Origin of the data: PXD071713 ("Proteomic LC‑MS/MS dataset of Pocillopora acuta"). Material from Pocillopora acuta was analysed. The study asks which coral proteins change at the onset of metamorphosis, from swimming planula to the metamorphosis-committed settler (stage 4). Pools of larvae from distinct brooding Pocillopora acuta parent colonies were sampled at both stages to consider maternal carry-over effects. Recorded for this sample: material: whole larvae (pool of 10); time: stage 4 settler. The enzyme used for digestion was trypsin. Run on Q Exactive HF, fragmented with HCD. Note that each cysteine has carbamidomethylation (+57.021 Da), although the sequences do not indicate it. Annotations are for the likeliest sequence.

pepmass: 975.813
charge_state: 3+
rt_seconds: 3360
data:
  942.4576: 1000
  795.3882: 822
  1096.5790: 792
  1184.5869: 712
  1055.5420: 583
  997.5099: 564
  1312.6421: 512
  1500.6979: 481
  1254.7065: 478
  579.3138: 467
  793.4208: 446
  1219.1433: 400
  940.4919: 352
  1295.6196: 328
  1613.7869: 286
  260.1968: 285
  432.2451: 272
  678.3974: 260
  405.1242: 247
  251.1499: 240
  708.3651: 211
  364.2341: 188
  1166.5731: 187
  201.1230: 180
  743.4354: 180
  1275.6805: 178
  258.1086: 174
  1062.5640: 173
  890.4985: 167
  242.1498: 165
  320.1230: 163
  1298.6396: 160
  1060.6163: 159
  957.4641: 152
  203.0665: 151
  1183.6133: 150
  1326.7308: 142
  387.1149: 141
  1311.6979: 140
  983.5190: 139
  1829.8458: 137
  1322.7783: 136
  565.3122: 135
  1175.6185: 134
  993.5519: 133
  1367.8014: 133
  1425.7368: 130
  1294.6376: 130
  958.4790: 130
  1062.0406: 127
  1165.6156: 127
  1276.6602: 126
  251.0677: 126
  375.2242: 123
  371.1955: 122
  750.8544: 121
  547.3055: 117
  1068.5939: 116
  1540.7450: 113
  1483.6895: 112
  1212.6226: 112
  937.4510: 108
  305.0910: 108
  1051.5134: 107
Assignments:
y(8) 942.4576
y(7) 795.3882
b(10) 1096.5790
y(10) 1184.5869
y(9) 1055.5420
b(9) 997.5099
y(11) 1312.6421
b(14) 1500.6979
y(5) 579.3138
b(7) 793.4208
b(8) 940.4919
y(11)-NH3 1295.6196
b(15) 1613.7869
y(2) 260.1968
y(4) 432.2451
b(6) 678.3974
int. SDSD 405.1242
b(2) 251.1499
b(3) 364.2341
int. IS 201.1230
int. QE 258.1086
int. IQ 242.1498
int. DFG 320.1230
b(12) 1298.6396
int. SD 203.0665
b(11) 1183.6133
y(16) 1829.8458
b(5) 565.3122
y(12) 1425.7368
y(11)-H2O 1294.6376
y(3) 375.2242
int. IQE 371.1955
b(14)++ 750.8544
y(13) 1540.7450
Call: LHISNLDFGVSDSDIQELFSEFGDLK
Probability: 99%
PTMs: none | Matched intensity: 70% | Precursor neutral mass: 2924.417 Da